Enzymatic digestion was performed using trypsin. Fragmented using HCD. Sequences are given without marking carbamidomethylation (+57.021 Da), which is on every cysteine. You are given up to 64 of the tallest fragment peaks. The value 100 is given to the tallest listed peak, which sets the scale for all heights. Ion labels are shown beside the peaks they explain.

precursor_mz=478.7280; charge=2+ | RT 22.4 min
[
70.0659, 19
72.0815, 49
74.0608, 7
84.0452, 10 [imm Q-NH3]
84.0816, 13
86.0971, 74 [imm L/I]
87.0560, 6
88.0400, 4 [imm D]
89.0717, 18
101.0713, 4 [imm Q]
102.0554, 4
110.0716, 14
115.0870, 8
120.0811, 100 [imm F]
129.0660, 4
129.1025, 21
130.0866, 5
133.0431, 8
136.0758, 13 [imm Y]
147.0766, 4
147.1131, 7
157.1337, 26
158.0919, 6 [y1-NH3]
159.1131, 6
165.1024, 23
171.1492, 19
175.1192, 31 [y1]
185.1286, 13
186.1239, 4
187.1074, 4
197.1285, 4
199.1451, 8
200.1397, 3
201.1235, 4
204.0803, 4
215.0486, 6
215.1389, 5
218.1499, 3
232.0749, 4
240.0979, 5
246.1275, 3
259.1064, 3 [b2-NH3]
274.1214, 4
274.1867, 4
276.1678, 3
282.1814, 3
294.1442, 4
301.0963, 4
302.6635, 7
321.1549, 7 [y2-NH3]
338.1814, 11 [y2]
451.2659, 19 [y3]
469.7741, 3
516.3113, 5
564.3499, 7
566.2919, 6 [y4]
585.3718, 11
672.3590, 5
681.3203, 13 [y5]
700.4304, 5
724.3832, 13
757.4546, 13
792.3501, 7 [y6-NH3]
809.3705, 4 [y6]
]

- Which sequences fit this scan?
  FQDDLYR - very high, 99%

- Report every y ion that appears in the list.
  y1, y2, y3, y4, y5 and y6.

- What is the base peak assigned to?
  It is imm F at m/z 120.0811: the immonium ion of phenylalanine.

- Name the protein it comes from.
  Ribosome-recycling factor, mitochondrial (EmuJ_000188700, A0A087W0J8), residues 96 to 102.

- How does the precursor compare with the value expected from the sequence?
  The computed m/z is 478.7272; the error is therefore +1.6 ppm.